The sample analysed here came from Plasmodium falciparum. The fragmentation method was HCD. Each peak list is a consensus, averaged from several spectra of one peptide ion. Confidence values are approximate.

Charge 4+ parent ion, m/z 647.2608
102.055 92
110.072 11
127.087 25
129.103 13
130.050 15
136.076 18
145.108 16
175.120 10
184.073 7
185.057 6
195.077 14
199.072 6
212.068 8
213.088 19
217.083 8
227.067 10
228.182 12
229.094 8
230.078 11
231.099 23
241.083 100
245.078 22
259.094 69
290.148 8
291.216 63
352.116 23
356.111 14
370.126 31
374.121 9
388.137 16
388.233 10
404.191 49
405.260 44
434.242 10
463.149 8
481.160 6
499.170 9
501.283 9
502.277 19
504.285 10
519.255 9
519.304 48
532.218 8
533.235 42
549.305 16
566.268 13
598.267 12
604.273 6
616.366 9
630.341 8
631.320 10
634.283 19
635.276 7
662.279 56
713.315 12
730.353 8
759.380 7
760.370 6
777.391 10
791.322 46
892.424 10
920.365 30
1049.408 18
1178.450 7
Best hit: [iTRAQ4plex]-SGDEEEEEEEEEEDEENNK[iTRAQ4plex] (near certain, 99%)
Modifications: an iTRAQ 4-plex tag on the N-terminus and an iTRAQ 4-plex tag on K19
Theoretical neutral mass: 2585.0140 Da
Intensity explained: 54%
From protein: DNA/RNA-binding protein ALBA2 (ALBA2, Q8IDN4)
Protein positions: 98-116
Species: Plasmodium falciparum
Ions assigned:
291.216 y(1)
405.260 y(2)
519.304 y(3)
777.391 y(5)
892.424 y(6)
404.191 b(3)
533.235 b(4)
662.279 b(5)
791.322 b(6)
920.365 b(7)
1049.408 b(8)
1178.450 b(9)
388.233 y(2)-NH3
502.277 y(3)-NH3
630.341 y(4)-H2O
631.320 y(4)-NH3
759.380 y(5)-H2O
760.370 y(5)-NH3
634.283 a(5)
356.111 internal DEE-H2O
370.126 internal EEE-H2O
374.121 internal DEE
388.137 internal EEE
102.055 E immonium
145.108 tag ion
635.276 a(5) M+1